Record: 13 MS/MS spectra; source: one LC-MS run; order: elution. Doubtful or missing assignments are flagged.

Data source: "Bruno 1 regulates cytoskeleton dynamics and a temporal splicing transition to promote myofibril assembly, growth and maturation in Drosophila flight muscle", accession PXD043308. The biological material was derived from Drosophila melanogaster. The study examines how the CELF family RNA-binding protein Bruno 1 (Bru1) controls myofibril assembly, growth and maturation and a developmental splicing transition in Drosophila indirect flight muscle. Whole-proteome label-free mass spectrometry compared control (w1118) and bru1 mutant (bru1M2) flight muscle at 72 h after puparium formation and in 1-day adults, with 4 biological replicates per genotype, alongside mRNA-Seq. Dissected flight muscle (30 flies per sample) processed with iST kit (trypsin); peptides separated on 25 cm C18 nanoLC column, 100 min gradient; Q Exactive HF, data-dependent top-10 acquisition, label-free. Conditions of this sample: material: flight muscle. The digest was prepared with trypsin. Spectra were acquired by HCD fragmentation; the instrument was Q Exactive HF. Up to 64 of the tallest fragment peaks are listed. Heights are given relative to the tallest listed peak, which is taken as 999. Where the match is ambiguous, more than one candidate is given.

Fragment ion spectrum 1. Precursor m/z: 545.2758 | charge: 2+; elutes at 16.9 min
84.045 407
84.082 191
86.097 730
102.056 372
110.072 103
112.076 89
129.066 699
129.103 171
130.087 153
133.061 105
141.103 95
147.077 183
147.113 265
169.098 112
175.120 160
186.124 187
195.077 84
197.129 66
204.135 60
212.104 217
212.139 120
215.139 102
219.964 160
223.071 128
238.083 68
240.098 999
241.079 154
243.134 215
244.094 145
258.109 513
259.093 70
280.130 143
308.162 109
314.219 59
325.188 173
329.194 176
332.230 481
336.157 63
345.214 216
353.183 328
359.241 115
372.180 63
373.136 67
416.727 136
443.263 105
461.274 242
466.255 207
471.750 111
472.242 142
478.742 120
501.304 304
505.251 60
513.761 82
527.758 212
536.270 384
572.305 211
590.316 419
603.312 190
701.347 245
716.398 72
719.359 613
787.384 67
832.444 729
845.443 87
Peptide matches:
- EQLEEEK(cam)K - fair, 75%
- other - speculative, 25%
Marked peaks: 84.045 imm E-H2O; 84.082 imm K-NH3; 86.097 imm L/I; 102.056 a1; 129.103 y1-H2O; 130.087 y1-NH3; 147.113 y1; 215.139 int(LE-CO); 240.098 b2-H2O; 243.134 int(LE); 258.109 b2; 259.093 int(EE); 314.219 y2-H2O; 332.230 y2; 353.183 b3-H2O; 372.180 int(LEE); 416.727 y6^2; 443.263 y3-H2O; 461.274 y3; 471.750 y7-H2O^2; 472.242 y7-NH3^2; 536.270 parent-H2O^2; 572.305 y4-H2O; 590.316 y4; 701.347 y5-H2O; 719.359 y5; 832.444 y6

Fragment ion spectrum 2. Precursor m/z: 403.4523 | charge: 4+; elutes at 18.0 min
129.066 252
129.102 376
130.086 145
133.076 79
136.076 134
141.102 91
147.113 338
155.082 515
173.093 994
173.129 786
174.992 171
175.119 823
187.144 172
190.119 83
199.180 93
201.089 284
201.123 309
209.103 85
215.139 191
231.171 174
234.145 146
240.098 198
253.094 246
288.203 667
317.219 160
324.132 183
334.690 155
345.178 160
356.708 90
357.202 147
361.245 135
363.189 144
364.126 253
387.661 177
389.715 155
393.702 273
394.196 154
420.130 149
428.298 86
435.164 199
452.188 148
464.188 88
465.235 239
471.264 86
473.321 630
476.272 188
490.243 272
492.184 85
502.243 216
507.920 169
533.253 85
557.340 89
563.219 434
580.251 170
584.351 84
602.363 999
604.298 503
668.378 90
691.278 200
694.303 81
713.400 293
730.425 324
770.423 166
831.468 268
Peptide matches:
- AEQDHAQTQEK(cam)LR - fair, 75%
- other - speculative, 25%
Marked peaks: 173.093 a2; 175.119 y1; 201.089 b2; 288.203 y2; 324.132 int(DHA); 356.708 y5-H2O^2; 357.202 y5-NH3^2; 452.188 int(QDHA); 471.264 y7-H2O^2; 473.321 y3; 563.219 b5-H2O; 584.351 y4-H2O; 602.363 y4; 713.400 y5-NH3; 730.425 y5; 831.468 y6

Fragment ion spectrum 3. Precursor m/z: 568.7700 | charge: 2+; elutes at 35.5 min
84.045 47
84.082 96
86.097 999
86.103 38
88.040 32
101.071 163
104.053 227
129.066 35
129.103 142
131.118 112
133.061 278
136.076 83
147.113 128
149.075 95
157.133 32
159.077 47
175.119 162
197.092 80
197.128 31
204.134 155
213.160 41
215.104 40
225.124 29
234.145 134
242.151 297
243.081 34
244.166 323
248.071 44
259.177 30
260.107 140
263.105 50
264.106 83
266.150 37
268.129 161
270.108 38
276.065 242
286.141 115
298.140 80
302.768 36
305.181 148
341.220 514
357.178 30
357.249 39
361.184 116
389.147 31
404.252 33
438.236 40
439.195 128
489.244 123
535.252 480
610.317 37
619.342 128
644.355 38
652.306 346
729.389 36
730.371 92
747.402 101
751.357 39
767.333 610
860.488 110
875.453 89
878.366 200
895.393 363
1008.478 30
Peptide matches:
- GALQDYQE(cam)R - good, 90%
Marked peaks: 84.045 imm Q-NH3; 86.097 imm L/I; 88.040 imm D; 101.071 a2; 129.066 b2; 136.076 imm Y; 175.119 y1; 242.151 b3; 357.178 int(LQD); 361.184 y2; 439.195 y6-H2O^2; 489.244 y3; 652.306 y4; 767.333 y5; 878.366 y6-NH3; 895.393 y6; 1008.478 y7

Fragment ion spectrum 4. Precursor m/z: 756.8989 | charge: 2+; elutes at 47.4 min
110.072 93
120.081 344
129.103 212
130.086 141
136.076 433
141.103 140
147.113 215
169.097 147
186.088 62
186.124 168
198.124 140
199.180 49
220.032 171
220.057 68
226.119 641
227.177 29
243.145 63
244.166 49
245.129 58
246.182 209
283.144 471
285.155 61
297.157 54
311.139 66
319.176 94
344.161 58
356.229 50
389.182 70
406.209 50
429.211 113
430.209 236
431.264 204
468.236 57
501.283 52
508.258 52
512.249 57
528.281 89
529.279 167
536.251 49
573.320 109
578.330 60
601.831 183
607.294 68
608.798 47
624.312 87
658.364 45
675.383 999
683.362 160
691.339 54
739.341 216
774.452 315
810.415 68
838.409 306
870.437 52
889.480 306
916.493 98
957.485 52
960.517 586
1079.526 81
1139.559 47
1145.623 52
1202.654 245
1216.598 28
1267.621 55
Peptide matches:
- FYGK(cam)ADVPFGQVK - good, 90%
Marked peaks: 120.081 imm F; 129.103 y1-H2O; 130.086 y1-NH3; 136.076 imm Y; 147.113 y1; 186.088 int(GQ); 243.145 int(GK(cam)); 245.129 int(PF); 246.182 y2; 283.144 a2; 285.155 int(GQV); 311.139 b2; 356.229 y3-H2O; 406.209 int(YGK(cam)); 429.211 int(GK(cam)AD); 430.209 int(PFGQ); 431.264 y4; 468.236 b8^2; 529.279 int(PFGQV); 536.251 b4-NH3; 573.320 y10^2; 578.330 y5; 601.831 y11^2; 607.294 b5-NH3; 624.312 b5; 658.364 y6-NH3; 675.383 y6; 683.362 y12^2; 739.341 b6; 774.452 y7; 810.415 a7; 838.409 b7; 889.480 y8; 960.517 y9; 1139.559 b10; 1145.623 y10; 1202.654 y11; 1267.621 b11

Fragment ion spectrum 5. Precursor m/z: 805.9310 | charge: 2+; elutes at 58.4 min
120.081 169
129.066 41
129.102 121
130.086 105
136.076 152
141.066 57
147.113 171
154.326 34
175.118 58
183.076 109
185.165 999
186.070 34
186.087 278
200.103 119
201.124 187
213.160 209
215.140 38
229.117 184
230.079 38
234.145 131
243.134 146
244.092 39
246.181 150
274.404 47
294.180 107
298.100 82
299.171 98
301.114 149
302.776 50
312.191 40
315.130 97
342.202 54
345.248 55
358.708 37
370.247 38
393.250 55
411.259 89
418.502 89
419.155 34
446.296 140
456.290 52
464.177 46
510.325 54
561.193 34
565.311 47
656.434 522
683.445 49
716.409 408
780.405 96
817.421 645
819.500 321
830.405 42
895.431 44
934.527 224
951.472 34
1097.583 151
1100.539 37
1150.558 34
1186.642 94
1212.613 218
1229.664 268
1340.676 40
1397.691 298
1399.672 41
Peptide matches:
- LVGGADYDYPLTVVK picked at isotope +1 - firm, 99%
Marked peaks: 129.066 int(GA); 129.102 y1-H2O; 130.086 y1-NH3; 136.076 imm Y; 147.113 y1; 185.165 a2; 186.087 int(GGA); 201.124 int(TV); 213.160 b2; 215.140 int(LT); 244.092 int(GAD); 246.181 y2; 294.180 int(PLT-H2O); 301.114 int(GGAD); 312.191 int(PLT); 345.248 y3; 411.259 int(PLTV); 446.296 y4; 510.325 int(PLTVV); 656.434 y6; 819.500 y7; 934.527 y8; 1097.583 y9; 1212.613 y10; 1340.676 y12; 1397.691 y13

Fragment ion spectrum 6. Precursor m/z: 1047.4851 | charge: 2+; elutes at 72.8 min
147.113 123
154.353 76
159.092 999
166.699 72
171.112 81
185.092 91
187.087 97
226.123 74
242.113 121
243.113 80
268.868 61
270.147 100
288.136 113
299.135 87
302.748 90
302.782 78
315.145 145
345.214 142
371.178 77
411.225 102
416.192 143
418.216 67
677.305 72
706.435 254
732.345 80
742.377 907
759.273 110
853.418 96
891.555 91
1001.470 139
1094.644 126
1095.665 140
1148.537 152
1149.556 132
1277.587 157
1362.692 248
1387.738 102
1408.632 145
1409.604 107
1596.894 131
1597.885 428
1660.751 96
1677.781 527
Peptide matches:
- GAWTPTAMEFMQPSFYTK picked at isotope +1 - firm, 99%
Marked peaks: 147.113 y1; 159.092 imm W; 185.092 int(PS); 270.147 int(PTA); 288.136 int(WT); 315.145 b3; 411.225 y3; 416.192 b4; 742.377 y6; 853.418 y7-NH3; 1001.470 y8; 1148.537 y9; 1277.587 y10; 1408.632 y11; 1660.751 y14-NH3; 1677.781 y14

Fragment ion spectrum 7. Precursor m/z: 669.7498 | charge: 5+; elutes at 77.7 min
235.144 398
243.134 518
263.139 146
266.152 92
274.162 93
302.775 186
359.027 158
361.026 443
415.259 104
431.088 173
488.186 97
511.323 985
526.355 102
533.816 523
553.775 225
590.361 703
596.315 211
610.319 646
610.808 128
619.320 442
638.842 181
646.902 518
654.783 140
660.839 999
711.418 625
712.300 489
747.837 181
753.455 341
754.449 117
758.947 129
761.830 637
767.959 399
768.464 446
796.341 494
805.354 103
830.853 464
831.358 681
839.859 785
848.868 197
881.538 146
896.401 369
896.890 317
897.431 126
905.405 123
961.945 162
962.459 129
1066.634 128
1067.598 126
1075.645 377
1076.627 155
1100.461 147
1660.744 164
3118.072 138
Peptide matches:
- AFDHDGAGSIEHADVSSILEILGQKLEPPAVK picked at isotope +1 - good, 90%
Marked peaks: 243.134 int(IE); 266.152 int(PPA); 511.323 y5; 533.816 y10^2; 590.361 y11^2; 646.902 y12^2; 654.783 b13^2; 711.418 y13^2; 712.300 b14^2; 753.455 y7; 758.947 y14-H2O^2; 761.830 b15^2; 767.959 y14^2; 768.464 y14^2 isotope; 796.341 b16-H2O^2; 805.354 b16^2; 839.859 b17-H2O^2; 848.868 b17^2; 881.538 y8; 896.401 b18-H2O^2; 905.405 b18^2; 961.945 b19^2; 1066.634 y10; 1100.461 b11

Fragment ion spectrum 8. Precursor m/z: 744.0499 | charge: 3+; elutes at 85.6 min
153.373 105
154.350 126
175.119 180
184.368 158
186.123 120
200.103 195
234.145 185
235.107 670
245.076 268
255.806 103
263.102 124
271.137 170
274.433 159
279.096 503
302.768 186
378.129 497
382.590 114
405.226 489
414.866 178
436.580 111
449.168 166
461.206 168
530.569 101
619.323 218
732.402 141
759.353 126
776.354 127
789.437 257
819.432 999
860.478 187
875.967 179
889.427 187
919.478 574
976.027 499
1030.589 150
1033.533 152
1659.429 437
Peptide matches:
- YDISLPLRDFYNIVDVMR picked at isotope +1 - firm, 99%
Marked peaks: 175.119 y1; 235.107 int(DF-CO); 263.102 int(DF); 279.096 b2; 405.226 y3; 461.206 b4-H2O; 619.323 y5; 732.402 y6; 819.432 y13^2; 875.967 y14^2; 919.478 y15^2; 976.027 y16^2; 1033.533 y17^2

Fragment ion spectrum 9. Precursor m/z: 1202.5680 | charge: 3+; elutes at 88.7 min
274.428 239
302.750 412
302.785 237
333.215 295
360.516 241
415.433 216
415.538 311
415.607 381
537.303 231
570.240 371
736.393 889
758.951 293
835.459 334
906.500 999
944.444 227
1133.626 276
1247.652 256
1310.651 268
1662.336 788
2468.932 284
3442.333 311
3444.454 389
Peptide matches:
- SLFFEPDEFFIDPEDLDDNANGGIAVAQGFSVK picked at isotope +2 - tentative, 55%
- other - tentative, 45%
Marked peaks: 333.215 y3; 537.303 y5; 570.240 int(PEDLD); 736.393 y7; 835.459 y8; 906.500 y9; 1133.626 y12; 1247.652 y13

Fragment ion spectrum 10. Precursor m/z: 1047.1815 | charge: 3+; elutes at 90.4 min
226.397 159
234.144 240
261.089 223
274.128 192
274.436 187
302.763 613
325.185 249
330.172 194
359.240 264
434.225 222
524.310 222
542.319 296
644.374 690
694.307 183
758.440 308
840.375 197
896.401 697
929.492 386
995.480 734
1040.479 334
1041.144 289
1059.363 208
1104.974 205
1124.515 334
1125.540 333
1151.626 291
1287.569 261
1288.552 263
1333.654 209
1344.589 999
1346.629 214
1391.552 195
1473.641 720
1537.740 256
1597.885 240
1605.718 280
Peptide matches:
- VIVTEVDPINALQAAMEGYEVTTMEEASK picked at isotope +1 - good, 90%
Marked peaks: 234.144 y2; 261.089 int(ME); 325.185 int(PIN); 434.225 y4; 524.310 b5-H2O; 542.319 b5; 694.307 y6; 896.401 y8; 995.480 y9; 1124.515 y10; 1151.626 b11; 1287.569 y11; 1344.589 y12; 1473.641 y13

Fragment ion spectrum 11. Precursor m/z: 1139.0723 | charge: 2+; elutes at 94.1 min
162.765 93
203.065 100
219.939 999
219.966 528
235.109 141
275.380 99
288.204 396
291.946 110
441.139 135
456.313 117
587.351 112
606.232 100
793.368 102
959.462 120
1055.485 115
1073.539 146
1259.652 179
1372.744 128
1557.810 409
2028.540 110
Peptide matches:
- DFIDDIGQLSVLEEDLADLR picked at isotope +1 - good, 90%
Marked peaks: 235.109 a2; 288.204 y2; 587.351 y5; 606.232 b5; 1073.539 y9; 1259.652 y11; 1372.744 y12; 1557.810 y14

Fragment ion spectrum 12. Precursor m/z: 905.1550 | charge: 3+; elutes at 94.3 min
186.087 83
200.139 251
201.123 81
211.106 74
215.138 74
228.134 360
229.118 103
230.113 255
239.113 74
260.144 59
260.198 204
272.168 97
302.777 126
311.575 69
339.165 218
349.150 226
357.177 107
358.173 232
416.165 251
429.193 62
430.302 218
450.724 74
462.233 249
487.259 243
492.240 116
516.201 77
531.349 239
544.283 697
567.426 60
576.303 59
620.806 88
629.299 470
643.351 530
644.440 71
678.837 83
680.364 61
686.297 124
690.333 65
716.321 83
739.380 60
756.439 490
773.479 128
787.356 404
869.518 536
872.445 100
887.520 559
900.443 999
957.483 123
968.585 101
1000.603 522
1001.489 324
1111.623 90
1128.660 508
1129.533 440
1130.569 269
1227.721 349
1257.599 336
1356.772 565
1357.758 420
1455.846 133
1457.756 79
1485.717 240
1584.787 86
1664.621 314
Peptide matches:
- DRDEISALTQQVEVQLNELTGILK picked at isotope +1 - firm, 99%
Marked peaks: 200.139 int(QV-CO); 201.123 int(IS); 211.106 int(VE-H2O); 215.138 int(LT); 228.134 int(QV); 229.118 int(VE); 230.113 int(TQ); 260.198 y2; 339.165 int(QVE-H2O); 357.177 int(QVE); 358.173 int(TQQ); 430.302 y4; 450.724 b8^2; 492.240 b9-H2O^2; 516.201 b4; 531.349 y5; 644.440 y6; 678.837 b12^2; 716.321 b6; 773.479 y7; 787.356 b7; 869.518 y8-H2O; 872.445 a8; 887.520 y8; 900.443 b8; 1000.603 y9; 1001.489 b9; 1128.660 y10; 1227.721 y11; 1257.599 b11; 1356.772 y12; 1455.846 y13; 1485.717 b13; 1584.787 b14

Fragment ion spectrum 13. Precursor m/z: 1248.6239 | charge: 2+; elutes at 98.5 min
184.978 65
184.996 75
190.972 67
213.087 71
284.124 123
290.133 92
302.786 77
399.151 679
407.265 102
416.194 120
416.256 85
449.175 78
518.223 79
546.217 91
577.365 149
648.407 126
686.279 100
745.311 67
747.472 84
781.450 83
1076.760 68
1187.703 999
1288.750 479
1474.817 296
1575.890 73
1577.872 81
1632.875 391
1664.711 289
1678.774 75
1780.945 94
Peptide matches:
- WMPDADFGTWTPLTEVAGLFLK picked at isotope +1 - good, 90%
Marked peaks: 213.087 int(PD); 284.124 int(PDA); 290.133 a2; 399.151 int(PDAD); 407.265 y3; 546.217 int(PDADF); 577.365 y5; 648.407 y6; 747.472 y7; 1187.703 y11; 1288.750 y12; 1474.817 y13; 1575.890 y14; 1632.875 y15